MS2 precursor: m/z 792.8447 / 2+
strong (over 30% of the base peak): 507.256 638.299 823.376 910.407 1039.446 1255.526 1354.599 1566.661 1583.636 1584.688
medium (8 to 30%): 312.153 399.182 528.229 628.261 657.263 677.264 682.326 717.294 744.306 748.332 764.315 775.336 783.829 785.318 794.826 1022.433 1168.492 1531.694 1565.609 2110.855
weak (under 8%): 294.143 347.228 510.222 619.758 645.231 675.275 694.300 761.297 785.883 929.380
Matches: {"ETVSEESGQMC(+57.02)LSK": 0.99}
Modifications: carbamidomethylation on C11 | Monoisotopic mass: 1583.6807 Da | Bond coverage: 9 of 13
Identified fragments: y3 at 347.228, y4 at 507.256, y5 at 638.299, y7 at 823.376, y8 at 910.407, y9 at 1039.446, y10 at 1168.492, y11 at 1255.526, y11 2+ at 628.261, y12 at 1354.599, b6 at 675.275, y9-NH3 at 1022.433, y11-NH3 2+ at 619.758, b3-H2O at 312.153, b4-H2O at 399.182, b5-H2O at 528.229, b6-H2O at 657.263, b7-H2O at 744.306, b9-H2O at 929.380, parent-H2O 2+ at 783.829, parent at 1584.688

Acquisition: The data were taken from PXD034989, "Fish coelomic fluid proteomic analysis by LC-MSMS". The proteins underwent trypsin digestion. Tandem mass spectra were obtained on timsTOF Pro.